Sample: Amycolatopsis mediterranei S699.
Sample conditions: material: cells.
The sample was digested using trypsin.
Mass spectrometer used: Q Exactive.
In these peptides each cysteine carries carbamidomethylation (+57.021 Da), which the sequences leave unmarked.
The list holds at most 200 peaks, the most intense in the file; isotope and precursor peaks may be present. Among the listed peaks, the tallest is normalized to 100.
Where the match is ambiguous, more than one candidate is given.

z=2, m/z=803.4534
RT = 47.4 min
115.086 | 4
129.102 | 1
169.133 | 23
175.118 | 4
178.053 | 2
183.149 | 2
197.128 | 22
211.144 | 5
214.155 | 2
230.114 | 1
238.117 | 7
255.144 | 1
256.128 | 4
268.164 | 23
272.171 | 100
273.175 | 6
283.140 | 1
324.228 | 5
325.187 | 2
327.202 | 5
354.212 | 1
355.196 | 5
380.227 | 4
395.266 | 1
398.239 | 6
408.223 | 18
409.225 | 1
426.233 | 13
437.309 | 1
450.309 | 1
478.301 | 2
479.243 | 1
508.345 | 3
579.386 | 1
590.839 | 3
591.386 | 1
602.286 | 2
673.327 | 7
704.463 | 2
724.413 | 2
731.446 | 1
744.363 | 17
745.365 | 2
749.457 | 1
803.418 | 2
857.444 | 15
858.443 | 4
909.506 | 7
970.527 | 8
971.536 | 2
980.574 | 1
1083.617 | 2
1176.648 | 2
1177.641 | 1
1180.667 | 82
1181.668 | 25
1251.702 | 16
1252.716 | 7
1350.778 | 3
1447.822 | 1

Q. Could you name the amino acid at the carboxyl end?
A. R (arginine).

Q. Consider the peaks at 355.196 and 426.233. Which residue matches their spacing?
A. Taking the difference yields 71.037, in agreement with alanine (A), residue mass 71.037.

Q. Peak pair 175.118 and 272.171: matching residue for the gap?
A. With a residue mass of 97.053, proline (P) matches the gap of 97.053.

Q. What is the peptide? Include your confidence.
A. {"GTPVAPLLLAANTDPR": "secure"}

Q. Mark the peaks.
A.
y2	272.171
y11	1180.667
y11 13C	1181.668
int. PVA	268.164
int. PV-CO	169.133
int. PV	197.128
b5-H2O	408.223
y7	744.363
y12	1251.702
y8	857.444
b5	426.233
y9	970.527
b3-H2O	238.117
y6	673.327
y2 13C	273.175
a5	398.239
a4	327.202
b4	355.196
int. PL	211.144
int. PLL	324.228
y1	175.118
b3	256.128
y8 13C	858.443
y11 2+	590.839
y13	1350.778
int. PLLLA	508.345
y7 13C	745.365
y10	1083.617
y5	602.286
y9 13C	971.536
int. PVAPL	478.301
int. PL-CO	183.149
y14 2+	724.413
int. PLLLAA	579.386
int. PVAPLL	591.386
int. APLL	395.266
b8-H2O	731.446
int. PLLL	437.309
y14	1447.822
b5-H2O 13C	409.225
b8	749.457
y2-NH3	255.144